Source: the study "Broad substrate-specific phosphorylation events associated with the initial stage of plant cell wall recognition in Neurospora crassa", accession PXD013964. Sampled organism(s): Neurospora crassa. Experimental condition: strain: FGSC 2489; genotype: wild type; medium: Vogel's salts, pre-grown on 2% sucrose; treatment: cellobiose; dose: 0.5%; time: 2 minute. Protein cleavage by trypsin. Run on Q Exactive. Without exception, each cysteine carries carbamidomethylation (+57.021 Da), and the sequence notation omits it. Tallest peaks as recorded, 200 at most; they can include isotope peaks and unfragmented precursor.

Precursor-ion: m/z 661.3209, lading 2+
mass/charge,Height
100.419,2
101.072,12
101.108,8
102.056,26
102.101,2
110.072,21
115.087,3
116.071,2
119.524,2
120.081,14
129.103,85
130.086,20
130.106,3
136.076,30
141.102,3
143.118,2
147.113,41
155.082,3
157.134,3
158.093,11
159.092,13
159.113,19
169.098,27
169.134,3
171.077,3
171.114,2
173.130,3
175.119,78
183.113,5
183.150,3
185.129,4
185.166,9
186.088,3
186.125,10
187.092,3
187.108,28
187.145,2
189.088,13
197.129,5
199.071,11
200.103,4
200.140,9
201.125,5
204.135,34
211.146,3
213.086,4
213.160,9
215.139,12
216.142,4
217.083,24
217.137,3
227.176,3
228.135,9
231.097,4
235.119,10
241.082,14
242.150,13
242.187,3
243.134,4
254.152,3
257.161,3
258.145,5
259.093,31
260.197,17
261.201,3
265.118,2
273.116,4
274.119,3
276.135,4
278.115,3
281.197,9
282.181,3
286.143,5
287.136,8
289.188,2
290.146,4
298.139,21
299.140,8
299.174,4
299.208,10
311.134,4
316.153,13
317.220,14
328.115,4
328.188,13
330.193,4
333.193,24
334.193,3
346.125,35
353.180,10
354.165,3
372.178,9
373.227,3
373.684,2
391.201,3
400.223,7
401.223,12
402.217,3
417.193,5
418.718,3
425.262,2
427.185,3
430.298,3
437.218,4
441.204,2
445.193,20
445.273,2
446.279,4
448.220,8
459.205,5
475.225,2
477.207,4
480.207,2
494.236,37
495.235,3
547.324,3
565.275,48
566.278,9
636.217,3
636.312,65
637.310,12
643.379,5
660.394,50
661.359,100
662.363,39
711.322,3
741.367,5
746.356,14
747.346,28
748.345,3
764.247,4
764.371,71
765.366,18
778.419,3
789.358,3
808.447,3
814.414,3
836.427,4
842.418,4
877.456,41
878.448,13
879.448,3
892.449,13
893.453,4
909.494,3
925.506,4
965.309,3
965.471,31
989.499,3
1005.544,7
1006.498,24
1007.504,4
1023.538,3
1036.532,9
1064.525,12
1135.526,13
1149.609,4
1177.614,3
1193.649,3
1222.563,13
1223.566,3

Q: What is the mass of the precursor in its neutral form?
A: From (m/z − 1.00728) × 2 we get 1320.627 Da.

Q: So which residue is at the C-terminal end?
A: Arginine, R.

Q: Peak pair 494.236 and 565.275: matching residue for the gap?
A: The match is alanine (A): gap 71.039, residue mass 71.037.

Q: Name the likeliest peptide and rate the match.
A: VSEEIQAAGFDR, probability 99%

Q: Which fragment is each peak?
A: Q immonium (101.072), E immonium (102.056), F immonium (120.081), y1-NH3 (158.093), a2 (159.113), b2-H2O (169.098), y1 (175.119), b2 (187.108), SE-CO internal (189.088), SE-H2O internal (199.071), QA internal (200.103), EI-CO internal (215.139), EI-CO internal M+1 (216.142), SE internal (217.083), EE-CO internal (231.097), EE-H2O internal (241.082), IQ internal (242.150), EI internal (243.134), EE internal (259.093), y2-NH3 (273.116), AGF internal (276.135), y2 (290.146), b3-H2O (298.139), b3-H2O M+1 (299.140), b3 (316.153), SEE-H2O internal (328.115), SEE internal (346.125), EEI-H2O internal (354.165), EEI internal (372.178), y7-H2O²⁺ (373.684), b4-H2O (427.185), y3 (437.218), b4 (445.193), y4-NH3 (477.207), y4 (494.236), y4 M+1 (495.235), y5 (565.275), y5 M+1 (566.278), y6 (636.312), y6 M+1 (637.310), y7-H2O (746.356), y7-NH3 (747.346), y7-NH3 M+1 (748.345), y7 (764.371), y8 (877.456), y9 (1006.498), y9 M+1 (1007.504), y11 (1222.563), y11 M+1 (1223.566)

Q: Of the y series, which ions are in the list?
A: y1, y2, y3, y4, y5, y6, y7, y8, y9 and y11.

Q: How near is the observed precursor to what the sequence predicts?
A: Calc. m/z 661.3228, error -2.8 ppm.